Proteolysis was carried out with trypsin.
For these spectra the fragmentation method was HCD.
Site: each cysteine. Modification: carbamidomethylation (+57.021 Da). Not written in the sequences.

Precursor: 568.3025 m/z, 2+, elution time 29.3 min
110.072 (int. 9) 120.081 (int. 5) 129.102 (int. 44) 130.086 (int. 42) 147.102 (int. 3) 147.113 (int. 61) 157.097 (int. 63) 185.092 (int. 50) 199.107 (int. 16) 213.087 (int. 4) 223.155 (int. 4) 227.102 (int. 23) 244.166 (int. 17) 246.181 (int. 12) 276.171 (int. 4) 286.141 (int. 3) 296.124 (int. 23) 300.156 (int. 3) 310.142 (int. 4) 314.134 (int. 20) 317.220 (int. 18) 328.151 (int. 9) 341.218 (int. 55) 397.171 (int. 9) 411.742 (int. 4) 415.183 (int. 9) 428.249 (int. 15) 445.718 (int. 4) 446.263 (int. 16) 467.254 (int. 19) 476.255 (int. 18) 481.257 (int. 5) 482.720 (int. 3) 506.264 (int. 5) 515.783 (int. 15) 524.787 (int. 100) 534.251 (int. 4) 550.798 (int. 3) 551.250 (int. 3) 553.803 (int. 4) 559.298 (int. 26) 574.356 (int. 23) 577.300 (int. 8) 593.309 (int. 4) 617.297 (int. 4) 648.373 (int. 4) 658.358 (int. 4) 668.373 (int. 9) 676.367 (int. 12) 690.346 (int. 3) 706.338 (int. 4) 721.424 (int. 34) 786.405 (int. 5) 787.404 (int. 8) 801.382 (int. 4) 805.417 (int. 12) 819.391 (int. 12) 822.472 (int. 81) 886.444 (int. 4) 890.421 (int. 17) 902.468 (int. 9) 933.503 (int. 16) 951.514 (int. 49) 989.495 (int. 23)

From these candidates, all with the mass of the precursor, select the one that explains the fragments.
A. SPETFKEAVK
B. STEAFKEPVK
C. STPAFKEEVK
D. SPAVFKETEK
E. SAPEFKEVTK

Answer: A
Series b and y, matched ions: 18 for A, 6 for B, 7 for C, 6 for D and 3 for E.

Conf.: confident
Peak annotations:
- imm. F, 120.081
- y1-H2O, 129.102
- y1-NH3, 130.086
- y1, 147.113
- a2, 157.097
- b2, 185.092
- PE-CO internal, 199.107
- PE internal, 227.102
- y2, 246.181
- FK internal, 276.171
- a3, 286.141
- b3-H2O, 296.124
- EAV internal, 300.156
- PET-H2O internal, 310.142
- b3, 314.134
- y3, 317.220
- PET internal, 328.151
- b4-H2O, 397.171
- y7 2+, 411.742
- b4, 415.183
- y4-H2O, 428.249
- b8 2+, 445.718
- y4, 446.263
- y8-H2O 2+, 467.254
- ETFK internal, 506.264
- y9-H2O 2+, 515.783
- y9 2+, 524.787
- parent-H2O 2+, 559.298
- y5, 574.356
- b6, 690.346
- y6, 721.424
- b7-H2O, 801.382
- b7, 819.391
- y7, 822.472
- b8, 890.421
- y8-H2O, 933.503
- y8, 951.514
- b9, 989.495